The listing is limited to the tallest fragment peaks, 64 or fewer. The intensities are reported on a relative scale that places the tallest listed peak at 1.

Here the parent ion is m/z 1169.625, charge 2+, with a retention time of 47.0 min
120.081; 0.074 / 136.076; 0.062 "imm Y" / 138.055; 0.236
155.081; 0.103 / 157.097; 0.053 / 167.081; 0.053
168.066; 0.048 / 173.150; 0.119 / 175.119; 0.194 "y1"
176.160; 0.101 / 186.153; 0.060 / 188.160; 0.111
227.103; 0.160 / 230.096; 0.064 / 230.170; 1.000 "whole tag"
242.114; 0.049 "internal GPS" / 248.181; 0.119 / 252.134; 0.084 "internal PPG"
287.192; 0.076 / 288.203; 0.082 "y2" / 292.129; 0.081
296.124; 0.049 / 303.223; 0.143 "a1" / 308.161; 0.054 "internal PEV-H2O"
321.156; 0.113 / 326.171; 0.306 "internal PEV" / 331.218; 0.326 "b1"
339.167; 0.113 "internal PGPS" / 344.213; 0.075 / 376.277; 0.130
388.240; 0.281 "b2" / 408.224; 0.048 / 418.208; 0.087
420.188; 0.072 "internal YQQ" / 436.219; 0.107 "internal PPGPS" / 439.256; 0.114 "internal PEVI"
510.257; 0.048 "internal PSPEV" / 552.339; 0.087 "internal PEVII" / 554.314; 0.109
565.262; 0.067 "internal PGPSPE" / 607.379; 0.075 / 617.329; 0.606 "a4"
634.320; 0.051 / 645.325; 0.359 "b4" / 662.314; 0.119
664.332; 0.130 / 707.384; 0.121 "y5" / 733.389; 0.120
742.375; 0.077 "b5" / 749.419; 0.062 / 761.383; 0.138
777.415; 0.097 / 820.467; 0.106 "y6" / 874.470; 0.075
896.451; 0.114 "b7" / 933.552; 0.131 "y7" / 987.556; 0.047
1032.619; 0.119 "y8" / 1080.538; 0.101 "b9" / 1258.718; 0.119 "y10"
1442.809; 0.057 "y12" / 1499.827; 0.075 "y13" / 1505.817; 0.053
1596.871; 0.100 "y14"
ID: [+229.1629]-TGPC[+57.0215]PPGPSPEVIIYQQLR
Estimated confidence: high, 99%
Modified residues: a TMT 6/10/11-plex tag on the N-terminus and carbamidomethylation on C4; Chemical formula: C102[13C]4H169N26[15N]O30S; Calculated mass: 2337.2354 Da; Intensity explained: 63%; Cleavages seen: 13 of 18; Precursor neutral mass: 2337.235 Da; Order not fixed by the main ion series: P3-C4, P8-S9, P10-E11, Y15-Q17

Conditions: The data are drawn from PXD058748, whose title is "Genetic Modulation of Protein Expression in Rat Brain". Sample species: Rattus norvegicus. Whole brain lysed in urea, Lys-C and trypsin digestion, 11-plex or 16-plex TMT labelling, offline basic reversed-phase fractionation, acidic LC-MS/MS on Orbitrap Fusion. Sample conditions: material: whole brain. Proteins were subjected to digestion with trypsin. Instrument: Orbitrap Fusion; fragmentation: HCD.